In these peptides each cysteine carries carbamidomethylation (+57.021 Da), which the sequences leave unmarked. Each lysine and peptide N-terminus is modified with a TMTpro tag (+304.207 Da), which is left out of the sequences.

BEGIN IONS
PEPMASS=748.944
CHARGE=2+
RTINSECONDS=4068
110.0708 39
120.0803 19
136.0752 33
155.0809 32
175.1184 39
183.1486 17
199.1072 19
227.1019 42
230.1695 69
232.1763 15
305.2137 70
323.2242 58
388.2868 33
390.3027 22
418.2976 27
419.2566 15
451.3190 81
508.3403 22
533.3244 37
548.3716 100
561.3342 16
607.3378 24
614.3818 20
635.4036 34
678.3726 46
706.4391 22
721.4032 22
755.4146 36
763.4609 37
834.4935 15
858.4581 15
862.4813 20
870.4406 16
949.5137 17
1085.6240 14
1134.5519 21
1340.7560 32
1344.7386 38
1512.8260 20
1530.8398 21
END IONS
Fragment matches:
ion	m/z
cleaved tag	305.2137
a1	390.3027
b1	418.2976
y1	451.3190
b2	533.3244
y2	548.3716
y3	635.4036
b5	862.4813
b6	949.5137
Call: IDSEISPK, firm
PTMs: only the fixed ones | Elemental formula: C54[13C]14H115N11[15N]4O21 | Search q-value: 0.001 | From protein: ESF1 homolog (Esf1, Q3V1V3) | Position in protein: 151-158 | Taxon: Mus musculus | Residues whose order the peaks leave open: S3-I5

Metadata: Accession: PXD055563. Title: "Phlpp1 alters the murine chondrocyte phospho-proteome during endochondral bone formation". The sample originates from Mus musculus. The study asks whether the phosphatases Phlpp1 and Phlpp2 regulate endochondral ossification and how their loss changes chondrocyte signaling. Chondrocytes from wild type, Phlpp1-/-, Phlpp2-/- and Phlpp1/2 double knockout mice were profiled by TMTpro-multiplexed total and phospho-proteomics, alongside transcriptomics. Conditions of this sample: material: chondrocytes; extract: total protein (unenriched); fraction: 01. Protease: trypsin. The measurements were made on Orbitrap Fusion Lumos.